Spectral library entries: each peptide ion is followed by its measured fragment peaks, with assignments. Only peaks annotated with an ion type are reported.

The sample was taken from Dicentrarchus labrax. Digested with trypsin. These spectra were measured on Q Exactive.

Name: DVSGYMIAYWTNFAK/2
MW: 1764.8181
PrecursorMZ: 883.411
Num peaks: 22
129.1022 27 y1-H2O
130.0862 23 y1-NH3
136.0757 89 immonium Y
147.1128 40 y1
159.0917 33 immonium W
187.1078 100 a2
215.1027 53 b2
308.1237 36 internal-SGY
341.1457 38 b4-H2O
359.1558 16 b4
363.1673 19 internal-TNF
365.2184 23 y3
439.1643 15 internal-SGYM
479.2619 32 y4
494.2260 23 a5
522.2198 23 b5
580.3079 47 y5
766.3893 43 y6
929.4519 50 y7
1000.4885 92 y8
1113.5734 46 y9
1244.6075 34 y10
Confidence: very likely

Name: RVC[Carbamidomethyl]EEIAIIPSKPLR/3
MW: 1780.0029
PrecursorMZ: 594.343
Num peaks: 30
157.0976 10 internal-PS-CO
175.1192 10 y1
185.0923 3 internal-PS
211.1446 2 internal-IP
313.1874 4 internal-PSK
349.2219 15 y6^2+
368.2298 4 y3-NH3
385.2562 9 y3
394.1938 2 b6^2+
429.7116 5 b7^2+
513.3508 4 y4
545.2493 3 b4
600.3834 11 y5
674.2938 21 b5
679.4245 3 y6-H2O
680.4157 3 y6-NH3
697.4364 100 y6
759.3808 2 a6
787.3785 14 b6
810.5183 11 y7
830.4200 6 a7
841.3901 2 b7-NH3
858.4144 43 b7
923.6058 4 y8
924.6073 4 y8 M+1
943.5034 13 a8
971.4988 35 b8
994.6433 3 y9
1056.5917 5 a9
1084.5820 6 b9
Confidence: near certain

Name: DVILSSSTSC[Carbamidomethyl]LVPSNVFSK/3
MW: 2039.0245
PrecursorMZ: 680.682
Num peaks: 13
147.1126 7 y1
187.1078 50 a2
215.1025 43 b2
234.1445 8 y2
299.1349 12 internal-PSN
328.1864 36 b3
381.2126 10 y3
389.7080 11 y7^2+
398.2033 16 internal-VPSN
441.2691 6 b4
545.2700 8 internal-PSNVF
778.4078 100 y7
877.4772 14 y8
Confidence: near certain

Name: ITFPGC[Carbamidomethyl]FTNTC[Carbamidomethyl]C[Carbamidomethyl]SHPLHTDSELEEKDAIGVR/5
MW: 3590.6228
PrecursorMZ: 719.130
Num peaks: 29
249.1239 9 internal-TF
315.1113 54 internal-PGC[Carbamidomethyl]
331.2081 29 y3
344.1970 39 b3-H2O
379.7288 9 y7^2+
435.2452 9 y8-H2O^2+
444.2924 20 y4
462.1795 21 internal-FPGC[Carbamidomethyl]
515.3306 59 y5
564.2778 11 internal-PLHTD
565.3151 25 y10^2+
630.3563 100 y6
673.3490 14 y12^2+
677.2697 9 internal-PGC[Carbamidomethyl]FTN
730.8647 11 y13^2+
758.4520 34 y7
781.3876 15 y14^2+
818.3734 10 y21^3+
849.9166 15 y15^2+
852.0571 12 y22^3+
887.4943 40 y8
890.0762 11 y23^3+
954.9853 38 y17^2+
955.4897 49 y17^2+ M+1
1016.5364 33 y9
1129.6222 18 y10
1227.0620 10 y21^2+
1345.6919 19 y12
1561.7626 13 y14
Confidence: near certain

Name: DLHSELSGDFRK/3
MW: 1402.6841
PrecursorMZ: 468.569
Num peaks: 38
102.0555 13 immonium E
110.0717 100 immonium H
117.0661 8 internal-SG-CO
120.0811 76 immonium F
129.1024 38 y1-H2O
130.0865 13 y1-NH3
145.0608 18 internal-SG
147.1128 18 y1
189.0871 5 internal-SE-CO
201.1235 57 a2
217.0820 15 internal-SE
225.0982 16 internal-HS
225.6449 15 y3^2+
229.1186 6 b2
251.1507 8 internal-LH
283.1587 6 y4^2+
303.2142 6 y2
311.6692 15 y5^2+
336.1302 6 internal-HSE-H2O
354.1409 15 internal-HSE
355.1859 15 y6^2+
366.1774 34 b3
392.5318 6 y10^3+
435.1996 8 b4-H2O
450.2827 88 y3
453.2089 14 b4
519.7657 6 y9^2+
554.2558 9 a5
564.2414 33 b5-H2O
565.3089 21 y4
582.2510 45 b5
588.2939 10 y10^2+
622.3308 57 y5
691.3502 7 y6-H2O
695.3375 16 b6
709.3622 56 y6
822.4467 11 y7
1038.5142 5 y9
Confidence: near certain

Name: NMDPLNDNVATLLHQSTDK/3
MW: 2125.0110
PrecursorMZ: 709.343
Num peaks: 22
147.1127 13 y1
218.0956 34 a2
229.0640 46 b2-NH3
246.0906 100 b2
325.1872 9 internal-PLN
326.1718 7 internal-DPL
344.0908 10 b3-NH3
361.1172 19 b3
440.2130 12 internal-DPLN
450.2192 9 y4
578.2782 12 y5
715.3369 26 y6
778.3870 14 y14^2+
828.4194 20 y7
883.4534 13 y16^2+
941.5018 11 y8
1042.5529 21 y9
1043.5502 25 y9 M+1
1113.5891 40 y10
1212.6611 7 y11
1326.7024 11 y12
1555.7670 10 y14
Confidence: near certain